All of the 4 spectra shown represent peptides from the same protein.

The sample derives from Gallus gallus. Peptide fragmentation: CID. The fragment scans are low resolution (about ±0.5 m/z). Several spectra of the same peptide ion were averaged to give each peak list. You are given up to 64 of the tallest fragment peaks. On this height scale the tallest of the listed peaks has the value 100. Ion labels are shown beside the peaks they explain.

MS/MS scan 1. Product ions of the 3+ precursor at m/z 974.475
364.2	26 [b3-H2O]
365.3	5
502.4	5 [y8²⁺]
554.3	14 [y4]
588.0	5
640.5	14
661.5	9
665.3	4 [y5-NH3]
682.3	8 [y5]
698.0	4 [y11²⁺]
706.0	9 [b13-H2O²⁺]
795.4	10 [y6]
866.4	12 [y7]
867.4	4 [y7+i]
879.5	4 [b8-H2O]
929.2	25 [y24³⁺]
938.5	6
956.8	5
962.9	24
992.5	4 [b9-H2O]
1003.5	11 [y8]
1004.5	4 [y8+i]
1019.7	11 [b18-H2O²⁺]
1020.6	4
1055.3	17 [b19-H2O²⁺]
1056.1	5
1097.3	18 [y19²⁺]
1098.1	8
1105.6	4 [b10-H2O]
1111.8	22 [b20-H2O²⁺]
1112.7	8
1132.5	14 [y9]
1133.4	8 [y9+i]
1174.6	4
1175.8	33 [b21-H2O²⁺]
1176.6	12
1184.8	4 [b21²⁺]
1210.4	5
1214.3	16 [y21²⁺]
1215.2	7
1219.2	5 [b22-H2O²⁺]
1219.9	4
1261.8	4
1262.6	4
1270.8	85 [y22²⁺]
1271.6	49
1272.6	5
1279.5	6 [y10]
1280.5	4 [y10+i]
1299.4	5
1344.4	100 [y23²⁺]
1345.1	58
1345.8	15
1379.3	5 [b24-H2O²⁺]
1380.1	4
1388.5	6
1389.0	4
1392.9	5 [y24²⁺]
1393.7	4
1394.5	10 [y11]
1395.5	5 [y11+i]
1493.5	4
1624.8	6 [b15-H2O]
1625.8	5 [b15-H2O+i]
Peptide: HPFLYAPAILSFAVDFEHALQSC(cam)C(cam)K (0.99)

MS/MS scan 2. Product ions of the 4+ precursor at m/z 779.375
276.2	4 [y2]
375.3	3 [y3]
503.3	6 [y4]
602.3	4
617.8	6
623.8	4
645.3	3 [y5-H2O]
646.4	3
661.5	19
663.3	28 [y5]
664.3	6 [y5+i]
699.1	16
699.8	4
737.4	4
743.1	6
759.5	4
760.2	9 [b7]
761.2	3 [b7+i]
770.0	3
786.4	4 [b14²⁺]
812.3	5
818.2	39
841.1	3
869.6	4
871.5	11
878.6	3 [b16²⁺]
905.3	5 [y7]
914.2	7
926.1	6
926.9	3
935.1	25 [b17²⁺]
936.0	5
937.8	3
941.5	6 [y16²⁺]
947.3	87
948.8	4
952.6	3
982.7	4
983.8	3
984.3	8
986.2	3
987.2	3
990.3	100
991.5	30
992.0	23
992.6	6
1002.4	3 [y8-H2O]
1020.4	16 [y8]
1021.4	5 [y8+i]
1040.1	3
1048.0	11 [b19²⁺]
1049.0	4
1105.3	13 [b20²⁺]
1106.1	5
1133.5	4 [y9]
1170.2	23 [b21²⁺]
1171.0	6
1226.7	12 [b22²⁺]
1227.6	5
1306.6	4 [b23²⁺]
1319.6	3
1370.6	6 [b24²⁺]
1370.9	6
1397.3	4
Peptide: C(cam)VANEDAPEC(cam)SKPLPSIILDEIC(cam)QVEK (0.99)

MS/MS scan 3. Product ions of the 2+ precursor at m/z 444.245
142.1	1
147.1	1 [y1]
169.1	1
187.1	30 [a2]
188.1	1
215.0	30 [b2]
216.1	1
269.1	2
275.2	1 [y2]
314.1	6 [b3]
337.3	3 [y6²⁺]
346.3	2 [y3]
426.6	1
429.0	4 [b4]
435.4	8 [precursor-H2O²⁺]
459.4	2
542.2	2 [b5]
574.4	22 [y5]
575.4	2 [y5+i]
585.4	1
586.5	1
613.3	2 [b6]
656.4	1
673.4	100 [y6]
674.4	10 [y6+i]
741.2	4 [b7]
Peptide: DVVDLAQK (0.99)

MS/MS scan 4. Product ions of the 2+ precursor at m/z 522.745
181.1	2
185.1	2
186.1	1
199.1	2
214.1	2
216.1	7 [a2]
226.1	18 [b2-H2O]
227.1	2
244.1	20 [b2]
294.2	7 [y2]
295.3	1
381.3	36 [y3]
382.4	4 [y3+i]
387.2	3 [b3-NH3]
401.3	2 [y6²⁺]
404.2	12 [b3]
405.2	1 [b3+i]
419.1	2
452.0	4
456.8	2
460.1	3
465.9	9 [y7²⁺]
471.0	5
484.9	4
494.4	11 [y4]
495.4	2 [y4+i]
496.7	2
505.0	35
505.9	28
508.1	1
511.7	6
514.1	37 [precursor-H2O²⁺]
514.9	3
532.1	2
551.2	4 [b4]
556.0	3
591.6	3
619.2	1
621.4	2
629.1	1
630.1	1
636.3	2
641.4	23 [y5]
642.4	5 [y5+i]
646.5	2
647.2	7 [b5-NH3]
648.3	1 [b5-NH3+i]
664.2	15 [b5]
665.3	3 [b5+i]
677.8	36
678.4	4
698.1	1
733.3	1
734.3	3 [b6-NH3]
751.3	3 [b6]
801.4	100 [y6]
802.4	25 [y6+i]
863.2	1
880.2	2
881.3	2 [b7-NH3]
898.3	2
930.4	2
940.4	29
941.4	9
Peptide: NEC(cam)FLSFK (0.99)

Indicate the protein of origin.
Albumin (ALB, P19121).

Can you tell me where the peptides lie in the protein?
DVVDLAQK (72-79), CVANEDAPECSKPLPSIILDEICQVEK (80-106), NECFLSFK (126-133), HPFLYAPAILSFAVDFEHALQSCCK (174-198).

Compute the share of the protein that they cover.
They account for 68 of the protein's 615 residues (11%).